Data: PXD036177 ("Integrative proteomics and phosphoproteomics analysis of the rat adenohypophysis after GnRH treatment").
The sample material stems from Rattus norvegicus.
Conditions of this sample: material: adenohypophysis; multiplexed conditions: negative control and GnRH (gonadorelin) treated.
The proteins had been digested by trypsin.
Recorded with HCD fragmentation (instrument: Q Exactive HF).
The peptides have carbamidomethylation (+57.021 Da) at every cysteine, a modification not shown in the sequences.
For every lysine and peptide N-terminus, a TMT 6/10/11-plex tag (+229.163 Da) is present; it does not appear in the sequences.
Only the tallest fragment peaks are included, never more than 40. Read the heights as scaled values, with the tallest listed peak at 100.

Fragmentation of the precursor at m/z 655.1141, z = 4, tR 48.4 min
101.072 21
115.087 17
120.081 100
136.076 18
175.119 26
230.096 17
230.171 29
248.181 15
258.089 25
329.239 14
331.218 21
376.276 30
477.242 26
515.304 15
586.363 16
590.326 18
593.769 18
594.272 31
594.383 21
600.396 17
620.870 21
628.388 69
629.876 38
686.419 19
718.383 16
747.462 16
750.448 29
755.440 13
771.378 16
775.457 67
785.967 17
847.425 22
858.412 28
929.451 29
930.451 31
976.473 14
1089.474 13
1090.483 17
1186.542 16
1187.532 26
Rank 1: VKDLEQSLQAAEEQLSQSR
Confidence: almost certain
Mods: only the fixed ones; Formula: C105[13C]8H191N29[15N]2O39; Monoisotopic mass: 2616.4125 Da; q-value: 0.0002; From protein: Golgin subfamily A member 1 (Golga1, A6JEW1); Organism: Rattus norvegicus; Precursor neutral mass: 2616.427 Da
Peaks accounted for: 101.07 -> imm(Q); 175.12 -> y1; 230.17 -> tag ion; 329.24 -> b1; 477.24 -> y4; 586.36 -> b6^2; 590.33 -> y5; 620.87 -> b7-18^2; 629.88 -> b7^2; 686.42 -> b8^2; 718.38 -> y6; 750.45 -> b9^2; 785.97 -> b10^2; 847.43 -> y7; 976.47 -> y8
Further peaks fit a co-eluting peptide: TPSLFPCASGAFSSFR [z=3] - 515.30 -> b3; 628.39 -> b4; 771.38 -> y7; 775.46 -> b5; 858.41 -> y8; 929.45 -> y9; 1089.47 -> y10; 1186.54 -> y11